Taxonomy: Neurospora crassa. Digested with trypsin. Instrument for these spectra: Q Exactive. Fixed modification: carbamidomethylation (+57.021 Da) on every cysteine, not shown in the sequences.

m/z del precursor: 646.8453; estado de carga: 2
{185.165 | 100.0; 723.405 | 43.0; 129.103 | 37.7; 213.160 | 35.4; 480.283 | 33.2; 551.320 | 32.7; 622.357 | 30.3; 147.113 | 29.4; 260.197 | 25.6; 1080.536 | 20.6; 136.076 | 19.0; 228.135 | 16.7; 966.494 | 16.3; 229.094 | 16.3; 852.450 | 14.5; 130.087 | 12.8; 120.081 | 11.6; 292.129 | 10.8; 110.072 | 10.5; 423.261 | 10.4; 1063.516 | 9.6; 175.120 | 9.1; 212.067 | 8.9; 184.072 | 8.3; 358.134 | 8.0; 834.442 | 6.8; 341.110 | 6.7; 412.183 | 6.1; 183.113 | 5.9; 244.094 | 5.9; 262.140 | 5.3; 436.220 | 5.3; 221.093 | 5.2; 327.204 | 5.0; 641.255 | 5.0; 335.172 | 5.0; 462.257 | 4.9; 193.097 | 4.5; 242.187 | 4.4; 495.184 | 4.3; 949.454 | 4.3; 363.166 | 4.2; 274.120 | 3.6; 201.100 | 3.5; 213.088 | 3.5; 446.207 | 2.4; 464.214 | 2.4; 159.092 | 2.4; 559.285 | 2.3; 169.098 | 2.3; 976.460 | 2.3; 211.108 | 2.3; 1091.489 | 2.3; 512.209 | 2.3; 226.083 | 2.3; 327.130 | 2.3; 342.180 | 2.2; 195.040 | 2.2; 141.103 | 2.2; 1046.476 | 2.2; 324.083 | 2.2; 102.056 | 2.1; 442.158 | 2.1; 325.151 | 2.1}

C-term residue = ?
Lysine [K].

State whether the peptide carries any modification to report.
No modification to report.

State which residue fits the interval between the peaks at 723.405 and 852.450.
That is a gap of 129.045, so it matches glutamate (E) (residue mass 129.043).

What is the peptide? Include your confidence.
VLNNETAAGYLK (prob. 99%)

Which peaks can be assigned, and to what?
102.056 -> imm. E, 129.103 -> y1-H2O, 130.087 -> y1-NH3, 136.076 -> imm. Y, 147.113 -> y1, 185.165 -> a2, 193.097 -> int(GY-CO), 201.100 -> int(NN-CO), 213.160 -> b2, 221.093 -> int(GY), 226.083 -> int(NE-H2O), 228.135 -> int(LN), 229.094 -> int(NN), 242.187 -> y2-H2O, 244.094 -> int(NE), 260.197 -> y2, 292.129 -> int(AGY), 327.204 -> b3, 342.180 -> int(LNN), 358.134 -> int(NNE), 363.166 -> int(AAGY), 423.261 -> y3, 480.283 -> y4, 551.320 -> y5, 622.357 -> y6, 723.405 -> y7, 834.442 -> y8-H2O, 852.450 -> y8, 966.494 -> y9, 1063.516 -> y10-NH3, 1080.536 -> y10

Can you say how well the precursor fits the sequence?
Since the calculated m/z is 646.8459, the error works out to -0.9 ppm.